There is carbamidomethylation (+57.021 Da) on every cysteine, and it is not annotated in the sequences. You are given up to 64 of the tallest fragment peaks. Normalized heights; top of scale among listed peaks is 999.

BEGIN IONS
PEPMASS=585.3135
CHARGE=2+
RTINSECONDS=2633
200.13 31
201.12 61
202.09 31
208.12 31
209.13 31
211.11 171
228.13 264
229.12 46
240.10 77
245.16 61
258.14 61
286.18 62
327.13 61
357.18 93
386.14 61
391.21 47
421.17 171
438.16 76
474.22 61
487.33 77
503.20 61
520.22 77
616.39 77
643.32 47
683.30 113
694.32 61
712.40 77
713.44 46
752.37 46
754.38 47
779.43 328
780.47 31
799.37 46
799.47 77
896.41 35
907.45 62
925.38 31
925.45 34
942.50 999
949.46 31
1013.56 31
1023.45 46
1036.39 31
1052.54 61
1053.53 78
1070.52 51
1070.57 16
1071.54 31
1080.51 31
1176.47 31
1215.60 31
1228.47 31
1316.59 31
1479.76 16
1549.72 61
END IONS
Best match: VQYYEQVIK
Match probability: 0.99
Modified residues: none
Theoretical neutral mass: 1168.6128 Da
Bond coverage: 4 of 8
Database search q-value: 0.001
Order taken from the database: Y4-E5, Q6-K9
Labelled peaks: 942.50: y7 | 779.43: y6 | 228.13: b2 | 211.11: b2-NH3 | 421.17: int(YEQ) | 683.30: b5 | 1053.53: y8-NH3 | 487.33: y4 | 327.13: int(YY) | 1052.54: y8-H2O | 925.45: y7-NH3 | 1070.57: y8

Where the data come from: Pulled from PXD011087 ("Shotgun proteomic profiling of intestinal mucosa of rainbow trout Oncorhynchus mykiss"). In terms of species, the sample is from Oncorhynchus mykiss. Conditions of this sample: material: posterior intestinal mucosa; treatment: Yersinia ruckeri biotype 2 (A7959-11) bath exposure; time: 3 days post exposure; extract: FASP tryptic digest. The protease here was trypsin. Spectrometer: TripleTOF 5600.